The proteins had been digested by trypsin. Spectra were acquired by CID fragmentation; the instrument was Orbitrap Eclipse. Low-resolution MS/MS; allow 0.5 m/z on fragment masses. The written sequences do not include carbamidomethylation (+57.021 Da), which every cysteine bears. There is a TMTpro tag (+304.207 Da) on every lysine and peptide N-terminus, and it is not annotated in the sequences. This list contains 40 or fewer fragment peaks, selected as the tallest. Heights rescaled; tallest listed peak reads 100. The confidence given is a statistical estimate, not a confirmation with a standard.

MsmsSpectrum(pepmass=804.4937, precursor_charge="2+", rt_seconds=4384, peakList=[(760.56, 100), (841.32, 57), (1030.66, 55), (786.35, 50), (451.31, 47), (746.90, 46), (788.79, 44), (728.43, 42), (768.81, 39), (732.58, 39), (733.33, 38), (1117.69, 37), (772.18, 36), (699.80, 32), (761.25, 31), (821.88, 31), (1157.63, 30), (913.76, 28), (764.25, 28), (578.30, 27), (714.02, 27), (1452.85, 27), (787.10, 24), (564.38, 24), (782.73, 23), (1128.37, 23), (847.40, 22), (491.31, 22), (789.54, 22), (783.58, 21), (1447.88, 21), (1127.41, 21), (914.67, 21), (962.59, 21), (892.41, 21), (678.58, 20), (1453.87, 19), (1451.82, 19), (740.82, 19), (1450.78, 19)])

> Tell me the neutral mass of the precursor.
1606.973 Da, where the mass equals 2 times (m/z − 1.00728).

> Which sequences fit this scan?
WSPQQLLK (very likely, 95%)

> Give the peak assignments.
ion	m/z
y1	451.31
b1	491.31
y2	564.38
b2	578.30
b4-NH3	786.35
y6	1030.66
y7	1117.69
b7	1157.63

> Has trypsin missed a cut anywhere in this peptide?
None present.